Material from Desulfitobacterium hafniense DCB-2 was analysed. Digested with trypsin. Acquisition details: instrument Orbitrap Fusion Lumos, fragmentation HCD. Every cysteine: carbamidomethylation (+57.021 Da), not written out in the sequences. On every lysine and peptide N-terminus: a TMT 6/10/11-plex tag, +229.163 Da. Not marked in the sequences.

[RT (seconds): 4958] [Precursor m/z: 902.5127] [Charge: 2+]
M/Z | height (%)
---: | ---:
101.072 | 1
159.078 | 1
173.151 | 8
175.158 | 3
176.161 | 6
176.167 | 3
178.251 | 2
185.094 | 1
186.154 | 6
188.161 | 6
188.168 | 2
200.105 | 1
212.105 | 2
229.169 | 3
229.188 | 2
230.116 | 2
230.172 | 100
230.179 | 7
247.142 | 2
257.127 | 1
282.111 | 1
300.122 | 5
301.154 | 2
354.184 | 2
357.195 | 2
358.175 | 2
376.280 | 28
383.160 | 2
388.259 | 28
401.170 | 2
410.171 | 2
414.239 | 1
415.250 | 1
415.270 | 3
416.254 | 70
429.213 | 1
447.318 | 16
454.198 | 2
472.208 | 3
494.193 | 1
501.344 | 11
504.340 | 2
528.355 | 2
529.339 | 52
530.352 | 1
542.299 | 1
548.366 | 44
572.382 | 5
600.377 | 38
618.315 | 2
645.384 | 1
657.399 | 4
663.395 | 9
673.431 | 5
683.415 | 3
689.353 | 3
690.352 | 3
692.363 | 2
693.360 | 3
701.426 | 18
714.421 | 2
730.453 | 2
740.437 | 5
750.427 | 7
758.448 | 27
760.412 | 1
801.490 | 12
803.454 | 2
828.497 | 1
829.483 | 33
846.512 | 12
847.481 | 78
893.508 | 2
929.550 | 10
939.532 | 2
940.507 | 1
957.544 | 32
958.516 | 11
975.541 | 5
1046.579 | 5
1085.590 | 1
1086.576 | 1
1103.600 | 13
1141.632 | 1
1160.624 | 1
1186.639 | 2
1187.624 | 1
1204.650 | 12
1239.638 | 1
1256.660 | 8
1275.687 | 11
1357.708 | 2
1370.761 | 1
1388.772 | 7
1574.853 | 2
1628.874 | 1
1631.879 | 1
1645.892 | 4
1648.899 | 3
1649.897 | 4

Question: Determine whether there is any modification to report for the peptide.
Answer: The answer is no.

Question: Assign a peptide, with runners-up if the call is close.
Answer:
- WLATGAQPSDTAK: 99%

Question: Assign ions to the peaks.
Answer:
y1 376.280
y2 447.318
y3 548.366
y4 663.395
y5 750.427
y6 847.481
y7 975.541
y8 1046.579
y9 1103.600
y10 1204.650
y11 1275.687
y12 1388.772
b1 416.254
b2 529.339
b3 600.377
b4 701.426
b5 758.448
b6 829.483
b7 957.544
b9 1141.632
b10 1256.660
b11 1357.708
y3-H2O 530.352
y4-H2O 645.384
y7-NH3 958.516
y9-H2O 1085.590
y9-NH3 1086.576
y10-H2O 1186.639
y10-NH3 1187.624
y12-H2O 1370.761
b4-H2O 683.415
b5-H2O 740.437
b7-H2O 939.532
b10-NH3 1239.638
a1 388.259
a2 501.344
a3 572.382
a4 673.431
a5 730.453
a6 801.490
a7 929.550
precursor-H2O++ 893.508
internal TG 159.078
internal PS 185.094
internal AQ 200.105
internal ATG-H2O 212.105
internal ATG 230.116
internal GAQ 257.127
internal PSD-H2O 282.111
internal PSD 300.122
internal ATGA 301.154
internal TGAQ 358.175
internal PSDT 401.170
internal PSDTA 472.208
immonium Q 101.072
tag ion 230.172

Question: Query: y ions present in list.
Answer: y1, y2, y3, y4, y5, y6, y7, y8, y9, y10, y11 and y12.

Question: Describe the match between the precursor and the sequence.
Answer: Compared with the calculated m/z (902.5039), the error amounts to +9.8 ppm.

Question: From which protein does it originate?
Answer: Small ribosomal subunit protein bS16 (rpsP, B8FRL6), residues 59 to 71.